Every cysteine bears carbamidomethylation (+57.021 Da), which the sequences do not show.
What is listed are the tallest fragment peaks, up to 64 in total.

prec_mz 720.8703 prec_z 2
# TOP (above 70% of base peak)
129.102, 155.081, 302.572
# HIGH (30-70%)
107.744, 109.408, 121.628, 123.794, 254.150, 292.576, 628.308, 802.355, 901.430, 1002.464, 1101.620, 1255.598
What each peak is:
802.355: y7
901.430: y8
1002.464: y9
1255.598: y12
628.308: y12(2+)
129.102: y1-18
254.150: int(PGV)
Rank 1: GKPGVTVAQDDEPK
ID confidence: probable, 90%
Other contenders: none
PTMs: none
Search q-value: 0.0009
Organism: Aspergillus brasiliensis

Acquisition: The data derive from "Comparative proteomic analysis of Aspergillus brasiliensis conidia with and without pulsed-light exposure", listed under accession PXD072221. Material from Aspergillus brasiliensis CBS 101740 was analysed. Sample details: strain: CBS 101740; material: conidia; treatment: pulsed light; dose: 1.24 J/cm2. Digestion enzyme: trypsin. Instrument: Q Exactive HF.